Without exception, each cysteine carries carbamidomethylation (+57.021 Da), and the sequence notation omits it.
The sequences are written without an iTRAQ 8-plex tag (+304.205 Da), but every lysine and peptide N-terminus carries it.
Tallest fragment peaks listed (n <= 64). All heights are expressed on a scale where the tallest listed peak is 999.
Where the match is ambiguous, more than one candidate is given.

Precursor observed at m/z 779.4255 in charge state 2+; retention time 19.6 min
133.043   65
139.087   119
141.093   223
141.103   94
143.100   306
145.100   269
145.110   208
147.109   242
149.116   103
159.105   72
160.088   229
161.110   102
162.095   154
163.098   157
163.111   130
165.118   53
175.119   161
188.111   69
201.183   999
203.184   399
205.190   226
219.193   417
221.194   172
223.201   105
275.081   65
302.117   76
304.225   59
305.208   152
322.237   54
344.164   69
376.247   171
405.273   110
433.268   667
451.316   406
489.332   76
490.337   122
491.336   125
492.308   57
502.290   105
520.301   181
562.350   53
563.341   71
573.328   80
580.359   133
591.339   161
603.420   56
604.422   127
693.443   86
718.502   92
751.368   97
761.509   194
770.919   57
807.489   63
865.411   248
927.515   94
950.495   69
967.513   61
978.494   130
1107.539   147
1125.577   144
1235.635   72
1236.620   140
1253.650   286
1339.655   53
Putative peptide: QSACNLEK (prob. 99%)
Calculated monoisotopic mass: 1556.8442 Da
Error: -5.0 ppm
Source protein: Myosin-9 (MYH9, P35579)
Organism: Homo sapiens
Peak annotations: Imm-C(cam) 133.043; a1 405.273; b1 433.268; y1 451.316; a2 492.308; b2-H2O 502.290; b2 520.301; y2-H2O 562.350; a3 563.341; b3-H2O 573.328; y2 580.359; b3 591.339; y3 693.443; b4 751.368; precursor-NH3(2+) 770.919; y4 807.489; b5 865.411; y5-NH3 950.495; y5 967.513; b6 978.494; b7 1107.539; y7 1125.577

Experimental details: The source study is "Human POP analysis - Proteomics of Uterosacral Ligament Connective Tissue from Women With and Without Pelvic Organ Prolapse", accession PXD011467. The specimen is from Homo sapiens. For digestion, trypsin was used. Acquisition was done on Q Exactive.